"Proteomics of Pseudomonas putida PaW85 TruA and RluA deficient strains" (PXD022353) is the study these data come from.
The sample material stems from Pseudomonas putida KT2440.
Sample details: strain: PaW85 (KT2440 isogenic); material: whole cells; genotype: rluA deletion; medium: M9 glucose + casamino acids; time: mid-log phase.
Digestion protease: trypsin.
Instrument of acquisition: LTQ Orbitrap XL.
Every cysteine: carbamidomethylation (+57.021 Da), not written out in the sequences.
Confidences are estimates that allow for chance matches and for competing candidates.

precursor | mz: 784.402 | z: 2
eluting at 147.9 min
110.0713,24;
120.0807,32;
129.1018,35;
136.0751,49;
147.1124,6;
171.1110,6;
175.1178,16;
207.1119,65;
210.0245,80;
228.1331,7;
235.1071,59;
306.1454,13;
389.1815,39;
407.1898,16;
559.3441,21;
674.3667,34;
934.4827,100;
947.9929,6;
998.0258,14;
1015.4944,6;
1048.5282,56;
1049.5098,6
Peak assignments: y1-H2O+ 129.10 | imm Y 136.08 | y1+ 147.11 | a2+ 207.11 | internal-IN 228.13 | b2+ 235.11 | b3+ 306.15 | b4-H2O+ 389.18 | b4+ 407.19 | y5+ 559.34 | y6+ 674.37 | y8+ 934.48 | y9+ 1048.53
Sequences that fit: {"AYATINPYN(+0.98)GELLK": "near certain, 98%"}
PTMs: deamidation on N9
Elemental formula: C72H110N16O23
Share of listed intensity explained: 73%
Cleavages seen: 8 of 13
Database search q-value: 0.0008
Protein: NAD+-dependent succinate semialdehyde dehydrogenase (sad-I, Q88K05)
Taxon: Pseudomonas putida